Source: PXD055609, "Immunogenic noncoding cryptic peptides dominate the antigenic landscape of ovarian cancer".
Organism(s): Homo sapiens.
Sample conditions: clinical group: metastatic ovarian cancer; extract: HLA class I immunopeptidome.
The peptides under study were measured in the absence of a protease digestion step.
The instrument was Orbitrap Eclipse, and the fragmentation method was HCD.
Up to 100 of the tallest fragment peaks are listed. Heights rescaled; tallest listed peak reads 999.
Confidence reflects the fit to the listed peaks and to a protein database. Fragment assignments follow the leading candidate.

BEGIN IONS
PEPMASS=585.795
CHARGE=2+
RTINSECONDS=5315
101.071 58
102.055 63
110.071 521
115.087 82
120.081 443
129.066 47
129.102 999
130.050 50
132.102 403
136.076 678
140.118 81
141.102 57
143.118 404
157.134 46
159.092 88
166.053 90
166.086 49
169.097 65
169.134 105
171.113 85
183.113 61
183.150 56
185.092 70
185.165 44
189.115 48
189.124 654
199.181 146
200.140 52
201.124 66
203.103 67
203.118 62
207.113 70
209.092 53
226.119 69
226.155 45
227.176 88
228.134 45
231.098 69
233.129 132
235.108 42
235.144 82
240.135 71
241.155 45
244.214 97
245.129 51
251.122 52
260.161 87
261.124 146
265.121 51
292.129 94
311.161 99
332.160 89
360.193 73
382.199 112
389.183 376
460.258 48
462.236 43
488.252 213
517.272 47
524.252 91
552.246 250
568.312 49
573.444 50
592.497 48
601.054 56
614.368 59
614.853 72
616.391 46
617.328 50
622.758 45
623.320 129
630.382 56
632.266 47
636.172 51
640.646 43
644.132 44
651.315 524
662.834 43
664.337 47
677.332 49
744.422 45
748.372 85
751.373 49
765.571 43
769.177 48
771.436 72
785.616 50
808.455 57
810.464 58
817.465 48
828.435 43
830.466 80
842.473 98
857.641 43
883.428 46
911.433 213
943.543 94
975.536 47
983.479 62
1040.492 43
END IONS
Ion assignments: 132.102 -> y1, 189.124 -> y2, 260.161 -> y3, 360.193 -> b3, 488.252 -> b4, 651.315 -> b5, 748.372 -> b6, 911.433 -> b7, 171.113 -> y2-H2O, 169.134 -> a2, 460.258 -> a4, 623.320 -> a5, 292.129 -> YAG internal, 332.160 -> PYA internal, 389.183 -> PYQ internal, 552.246 -> PYQY internal, 101.071 -> Q immonium, 136.076 -> Y immonium
Possible peptides:
#1 VPYQYPYAGL [0.99]
Modified residues: none; Cleavages seen: 7 of 9; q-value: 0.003; Organism: Homo sapiens; Measured neutral mass: 1169.575 Da; Order not shown by the fragments: V1-Y3